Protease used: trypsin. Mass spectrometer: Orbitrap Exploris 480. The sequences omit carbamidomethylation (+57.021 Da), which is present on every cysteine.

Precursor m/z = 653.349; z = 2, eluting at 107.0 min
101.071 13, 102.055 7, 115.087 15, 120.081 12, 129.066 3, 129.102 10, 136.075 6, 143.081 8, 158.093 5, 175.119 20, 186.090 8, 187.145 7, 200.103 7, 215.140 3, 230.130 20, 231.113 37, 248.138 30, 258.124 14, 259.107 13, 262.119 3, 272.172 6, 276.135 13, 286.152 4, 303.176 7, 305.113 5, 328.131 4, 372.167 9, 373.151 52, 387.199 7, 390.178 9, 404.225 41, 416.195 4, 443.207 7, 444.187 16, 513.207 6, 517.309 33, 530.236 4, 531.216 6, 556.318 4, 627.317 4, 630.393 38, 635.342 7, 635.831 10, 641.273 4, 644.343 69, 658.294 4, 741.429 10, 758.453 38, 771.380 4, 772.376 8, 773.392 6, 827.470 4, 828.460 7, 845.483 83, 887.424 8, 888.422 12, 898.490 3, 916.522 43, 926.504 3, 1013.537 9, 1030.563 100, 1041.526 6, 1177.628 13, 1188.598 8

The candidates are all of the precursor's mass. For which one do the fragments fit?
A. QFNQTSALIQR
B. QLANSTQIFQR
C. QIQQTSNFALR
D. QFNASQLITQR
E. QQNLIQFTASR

D, that is, QFNASQLITQR.

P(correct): 99%
Peak assignments: 101.071: a1+, 120.081: imm(F), 158.093: y1-NH3+, 175.119: y1+, 187.145: internal IT-CO, 215.140: internal IT, 248.138: a2+, 258.124: b2-H2O+, 259.107: b2-NH3+, 262.119: internal FN, 276.135: b2+, 286.152: y2-NH3+, 303.176: y2+, 372.167: b3-H2O+, 373.151: b3-NH3+, 387.199: y3-NH3+, 390.178: b3+, 404.225: y3+, 443.207: b4-H2O+, 444.187: b4-NH3+, 517.309: y4+, 530.236: b5-H2O+, 531.216: b5-NH3+, 630.393: y5+, 644.343: prec-H2O++, 658.294: b6-H2O+, 741.429: y6-NH3+, 758.453: y6+, 771.380: b7-H2O+, 827.470: y7-H2O+, 828.460: y7-NH3+, 845.483: y7+, 916.522: y8+, 1013.537: y9-NH3+, 1030.563: y9+, 1177.628: y10+